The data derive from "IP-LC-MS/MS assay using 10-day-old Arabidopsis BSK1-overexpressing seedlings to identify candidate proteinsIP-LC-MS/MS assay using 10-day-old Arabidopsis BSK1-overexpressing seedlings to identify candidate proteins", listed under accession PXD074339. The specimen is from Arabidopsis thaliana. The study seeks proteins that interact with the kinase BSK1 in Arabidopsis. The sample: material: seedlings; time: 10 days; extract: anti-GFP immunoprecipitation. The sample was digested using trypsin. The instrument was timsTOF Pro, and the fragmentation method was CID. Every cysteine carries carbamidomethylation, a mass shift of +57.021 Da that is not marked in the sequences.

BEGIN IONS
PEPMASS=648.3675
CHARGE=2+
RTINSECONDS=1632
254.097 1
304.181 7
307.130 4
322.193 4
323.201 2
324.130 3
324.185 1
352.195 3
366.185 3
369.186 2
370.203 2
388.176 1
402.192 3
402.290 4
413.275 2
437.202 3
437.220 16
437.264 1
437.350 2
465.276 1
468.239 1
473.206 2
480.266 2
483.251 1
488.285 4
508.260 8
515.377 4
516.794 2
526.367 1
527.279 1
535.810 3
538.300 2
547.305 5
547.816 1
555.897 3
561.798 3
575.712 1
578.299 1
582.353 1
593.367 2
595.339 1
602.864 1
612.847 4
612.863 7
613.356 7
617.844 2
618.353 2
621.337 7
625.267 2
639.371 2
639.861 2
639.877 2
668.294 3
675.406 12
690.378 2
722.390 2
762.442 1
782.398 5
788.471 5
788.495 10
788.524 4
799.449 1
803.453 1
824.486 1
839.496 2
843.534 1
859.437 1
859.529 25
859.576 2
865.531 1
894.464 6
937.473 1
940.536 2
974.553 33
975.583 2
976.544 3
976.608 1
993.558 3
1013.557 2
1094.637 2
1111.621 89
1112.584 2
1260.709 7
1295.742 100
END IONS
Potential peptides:
1. ALHDALCIVKR: confident, 99%
Chemical formula: C56H98N18O15S; Calculated monoisotopic mass: 1294.7180 Da; Matched intensity: 70%; Backbone bonds with an ion: 8 of 10; Observed mass: 1294.720 Da; Residues the ladder does not order: V9-R11
Peak annotations: 304.181 b3-H2O, 322.193 b3, 402.290 y3, 437.220 b4, 480.266 a5, 508.260 b5, 515.377 y4, 547.305 y9-H2O(2+), 612.847 y10(2+), 621.337 b6, 639.371 p-H2O(2+), 639.861 p-NH3(2+), 639.877 p-H2O(2+)+i, 675.406 y5, 788.495 y6, 859.529 y7, 894.464 b8, 974.553 y8, 1111.621 y9, 1295.742 p